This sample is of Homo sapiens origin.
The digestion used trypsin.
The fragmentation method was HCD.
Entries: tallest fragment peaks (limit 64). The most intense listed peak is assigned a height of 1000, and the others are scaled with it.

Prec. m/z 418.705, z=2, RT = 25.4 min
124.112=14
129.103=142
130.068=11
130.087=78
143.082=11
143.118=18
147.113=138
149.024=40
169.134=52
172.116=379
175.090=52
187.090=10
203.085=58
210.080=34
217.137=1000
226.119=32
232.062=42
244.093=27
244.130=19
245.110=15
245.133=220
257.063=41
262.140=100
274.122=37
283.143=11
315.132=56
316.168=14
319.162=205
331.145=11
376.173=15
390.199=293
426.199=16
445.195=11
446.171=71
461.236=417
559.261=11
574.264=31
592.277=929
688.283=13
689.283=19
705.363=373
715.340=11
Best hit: MLMAAGDK
Confidence: 99%
Mods: none; Molecular formula: C34H61N9O11S2; Calculated monoisotopic mass: 835.3932 Da; Bonds covered: 7 of 7; Residues whose order the peaks leave open: none
Ions assigned:
124.112=14 [?]
129.103=142 [y1-H2O]
130.068=11 [?]
130.087=78 [y1-NH3]
143.082=11 [int. AA]
143.118=18 [?]
147.113=138 [y1]
149.024=40 [?]
169.134=52 [?]
172.116=379 [?]
175.090=52 [int. MA-CO]
187.090=10 [y4-NH3++]
203.085=58 [int. MA]
210.080=34 [?]
217.137=1000 [a2]
226.119=32 [?]
232.062=42 [?]
244.093=27 [int. AGD]
244.130=19 [y2-H2O]
245.110=15 [?]
245.133=220 [b2]
257.063=41 [?]
262.140=100 [y2]
274.122=37 [int. MAA]
283.143=11 [?]
315.132=56 [int. AAGD]
316.168=14 [int. LMA]
319.162=205 [y3]
331.145=11 [int. MAAG]
376.173=15 [b3]
390.199=293 [y4]
426.199=16 [?]
445.195=11 [?]
446.171=71 [?]
461.236=417 [y5]
559.261=11 [?]
574.264=31 [y6-H2O]
592.277=929 [y6]
688.283=13 [?]
689.283=19 [?]
705.363=373 [y7]
715.340=11 [?]